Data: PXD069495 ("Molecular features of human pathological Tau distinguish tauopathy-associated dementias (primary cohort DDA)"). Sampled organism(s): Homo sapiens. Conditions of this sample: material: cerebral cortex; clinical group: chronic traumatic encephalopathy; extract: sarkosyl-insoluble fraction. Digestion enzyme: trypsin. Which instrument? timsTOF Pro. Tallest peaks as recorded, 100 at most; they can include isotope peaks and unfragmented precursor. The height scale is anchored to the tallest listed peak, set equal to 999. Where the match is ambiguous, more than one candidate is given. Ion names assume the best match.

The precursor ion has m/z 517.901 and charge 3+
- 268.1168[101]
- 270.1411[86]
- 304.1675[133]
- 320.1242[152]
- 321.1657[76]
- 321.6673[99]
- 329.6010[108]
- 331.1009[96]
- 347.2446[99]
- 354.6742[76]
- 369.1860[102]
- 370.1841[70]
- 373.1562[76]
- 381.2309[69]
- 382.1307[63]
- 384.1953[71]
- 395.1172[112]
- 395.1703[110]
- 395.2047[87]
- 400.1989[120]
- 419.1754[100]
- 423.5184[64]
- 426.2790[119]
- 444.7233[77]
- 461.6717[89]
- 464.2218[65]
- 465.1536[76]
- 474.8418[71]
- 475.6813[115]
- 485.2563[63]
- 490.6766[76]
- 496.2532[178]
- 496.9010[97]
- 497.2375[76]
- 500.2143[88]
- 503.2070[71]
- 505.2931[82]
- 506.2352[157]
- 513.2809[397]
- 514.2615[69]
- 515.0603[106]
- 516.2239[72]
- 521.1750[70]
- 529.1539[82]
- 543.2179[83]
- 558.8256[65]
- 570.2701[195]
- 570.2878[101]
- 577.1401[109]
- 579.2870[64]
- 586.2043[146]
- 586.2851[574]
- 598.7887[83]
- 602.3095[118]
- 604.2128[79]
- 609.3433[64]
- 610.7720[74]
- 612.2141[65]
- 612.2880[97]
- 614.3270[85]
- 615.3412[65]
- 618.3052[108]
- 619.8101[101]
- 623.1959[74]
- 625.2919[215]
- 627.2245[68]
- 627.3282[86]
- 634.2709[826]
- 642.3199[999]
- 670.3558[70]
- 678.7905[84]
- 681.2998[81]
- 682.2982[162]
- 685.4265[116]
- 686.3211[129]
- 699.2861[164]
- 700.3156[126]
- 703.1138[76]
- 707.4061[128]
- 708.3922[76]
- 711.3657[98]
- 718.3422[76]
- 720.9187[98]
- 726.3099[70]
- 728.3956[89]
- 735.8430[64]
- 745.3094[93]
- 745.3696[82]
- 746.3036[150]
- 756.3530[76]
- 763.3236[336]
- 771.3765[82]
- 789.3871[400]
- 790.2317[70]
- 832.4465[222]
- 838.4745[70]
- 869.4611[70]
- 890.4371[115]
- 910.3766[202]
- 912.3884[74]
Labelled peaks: 642.3199 = b5 | 634.2709 = y5 | 789.3871 = b6 | 513.2809 = b4 | 763.3236 = y6 | 625.2919 = b5-NH3 | 910.3766 = y7 | 570.2701 = y5-CH4SO | 496.2532 = b4-NH3 | 400.1989 = y3 | 321.6673 = b5 2+ | 745.3094 = y6-H2O | 395.2047 = b6 2+ | 614.3270 = a5 | 771.3765 = b6-H2O | 373.1562 = y6-H2O 2+ | 381.2309 = b3-NH3 | 514.2615 = internal-RIDE
Best candidate: QRIDEFESM(ox)MHL
Posterior probability: 70%
Also possible: QRIDEFESMM(ox)HL, 20%
Too few site-determining ions to place the modification firmly.
From protein: Ermin (ERMN, Q8TAM6)
Taxon: Homo sapiens
Measured neutral mass: 1550.681 Da